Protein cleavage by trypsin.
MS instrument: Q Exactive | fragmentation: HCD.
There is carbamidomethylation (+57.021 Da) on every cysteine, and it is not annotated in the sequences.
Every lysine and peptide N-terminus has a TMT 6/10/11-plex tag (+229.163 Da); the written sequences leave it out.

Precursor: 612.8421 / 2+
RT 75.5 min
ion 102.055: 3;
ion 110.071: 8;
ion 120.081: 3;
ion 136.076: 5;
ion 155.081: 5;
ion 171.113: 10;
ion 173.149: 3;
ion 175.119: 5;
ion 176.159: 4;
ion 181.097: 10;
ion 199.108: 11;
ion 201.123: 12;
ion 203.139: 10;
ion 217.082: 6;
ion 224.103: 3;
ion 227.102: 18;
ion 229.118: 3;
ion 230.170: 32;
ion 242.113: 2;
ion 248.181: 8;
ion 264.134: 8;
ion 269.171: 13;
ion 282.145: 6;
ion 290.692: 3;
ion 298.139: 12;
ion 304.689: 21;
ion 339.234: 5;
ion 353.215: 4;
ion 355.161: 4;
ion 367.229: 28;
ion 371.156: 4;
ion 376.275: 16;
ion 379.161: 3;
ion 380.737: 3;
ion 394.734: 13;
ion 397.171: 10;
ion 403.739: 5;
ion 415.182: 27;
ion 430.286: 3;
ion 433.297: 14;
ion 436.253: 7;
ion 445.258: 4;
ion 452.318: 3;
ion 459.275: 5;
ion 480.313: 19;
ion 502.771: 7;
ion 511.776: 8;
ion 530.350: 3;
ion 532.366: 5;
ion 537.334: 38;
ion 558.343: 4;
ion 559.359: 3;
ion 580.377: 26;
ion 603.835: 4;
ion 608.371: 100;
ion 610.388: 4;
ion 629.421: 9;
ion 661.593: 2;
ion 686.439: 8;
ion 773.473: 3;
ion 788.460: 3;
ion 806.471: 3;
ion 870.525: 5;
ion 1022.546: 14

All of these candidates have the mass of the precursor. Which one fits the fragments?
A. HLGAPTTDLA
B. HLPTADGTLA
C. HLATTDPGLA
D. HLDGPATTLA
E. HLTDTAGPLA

A
Matching the b and y ions to the spectrum gives 10 for A, 5 for B, 5 for C, 5 for D and 5 for E.

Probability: 99%
What each peak is: {"b_4+": 608.371, "b_3+": 537.334, "intact tag": 230.170, "b_1+": 367.229, "internal-PTTD": 415.182, "a_4+": 580.377, "b_2+": 480.313, "b_8+": 1022.546, "b_6-H2O++": 394.734, "internal-DL-CO": 201.123, "internal-PT": 199.108, "internal-LG": 171.113, "y_2+": 203.139, "internal-PT-H2O": 181.097, "imm. H": 110.071, "b_8++": 511.776, "b_8-H2O++": 502.771, "internal-TD": 217.082, "b_6++": 403.739, "a_1+": 339.234, "b_5++": 353.215, "b_7-H2O++": 445.258, "prec-H2O++": 603.835, "b_6+": 806.471, "internal-DL": 229.118, "a_2+": 452.318, "b_6-H2O+": 788.460}